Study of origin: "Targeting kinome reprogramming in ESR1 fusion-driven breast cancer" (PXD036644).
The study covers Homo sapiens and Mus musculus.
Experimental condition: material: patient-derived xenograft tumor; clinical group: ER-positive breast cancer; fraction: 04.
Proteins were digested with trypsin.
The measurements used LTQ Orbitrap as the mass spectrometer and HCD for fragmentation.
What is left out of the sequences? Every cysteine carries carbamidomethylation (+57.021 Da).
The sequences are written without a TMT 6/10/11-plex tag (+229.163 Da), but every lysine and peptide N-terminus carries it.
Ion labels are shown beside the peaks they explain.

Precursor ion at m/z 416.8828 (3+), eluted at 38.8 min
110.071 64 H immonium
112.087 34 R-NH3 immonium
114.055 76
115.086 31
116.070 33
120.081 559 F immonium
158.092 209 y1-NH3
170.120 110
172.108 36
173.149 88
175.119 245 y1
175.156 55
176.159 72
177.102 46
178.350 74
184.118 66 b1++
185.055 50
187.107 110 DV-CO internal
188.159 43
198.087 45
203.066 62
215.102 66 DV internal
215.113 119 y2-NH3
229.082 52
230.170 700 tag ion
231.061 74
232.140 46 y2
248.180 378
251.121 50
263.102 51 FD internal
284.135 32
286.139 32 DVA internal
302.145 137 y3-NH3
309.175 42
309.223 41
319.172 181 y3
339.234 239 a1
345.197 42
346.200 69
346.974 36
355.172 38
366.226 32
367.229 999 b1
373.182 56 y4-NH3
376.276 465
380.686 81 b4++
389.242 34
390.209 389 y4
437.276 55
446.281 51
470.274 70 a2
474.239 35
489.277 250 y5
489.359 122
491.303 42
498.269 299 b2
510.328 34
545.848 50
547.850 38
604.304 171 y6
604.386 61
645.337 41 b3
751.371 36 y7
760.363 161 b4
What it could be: {"HMFDVASGR": "almost certain"}
Modifications: only the fixed ones
Elemental formula: C51[13C]4H86N15[15N]O15S
Precursor error: -1.4 ppm
Bond coverage: 8 of 8
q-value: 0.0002